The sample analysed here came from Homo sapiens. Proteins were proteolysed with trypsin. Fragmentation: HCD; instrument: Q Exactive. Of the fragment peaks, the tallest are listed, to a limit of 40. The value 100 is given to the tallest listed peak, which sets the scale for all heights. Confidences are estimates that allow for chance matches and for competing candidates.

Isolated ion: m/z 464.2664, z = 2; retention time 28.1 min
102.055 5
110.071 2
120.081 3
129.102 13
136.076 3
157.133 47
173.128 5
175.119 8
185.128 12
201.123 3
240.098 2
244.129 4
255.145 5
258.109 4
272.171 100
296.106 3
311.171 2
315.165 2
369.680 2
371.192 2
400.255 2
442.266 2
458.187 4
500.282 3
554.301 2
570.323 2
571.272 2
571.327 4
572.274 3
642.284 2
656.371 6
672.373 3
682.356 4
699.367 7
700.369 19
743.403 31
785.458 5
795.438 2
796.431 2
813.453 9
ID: AISGVLDPR 0.99
Chemical formula: C40H70N12O13
Monoisotopic mass: 926.5185 Da
Precursor mass error: -0.3 ppm
Bond coverage: 4 of 8
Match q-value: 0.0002
Source protein: Microtubule-actin cross-linking factor 1, isoforms 1/2/3/4/5 (MACF1, Q9UPN3)
Protein positions: 2374-2382
Species: Homo sapiens
Residues the ladder does not order: A1-I2, S3-V5, L6-D7
Assigned peaks:
157.13  a2
173.13  int(IS-CO)
175.12  y1
185.13  b2
201.12  int(IS)
244.13  int(SGV)
255.15  y2-NH3
272.17  y2
311.17  b4-H2O
500.28  y4
743.40  y7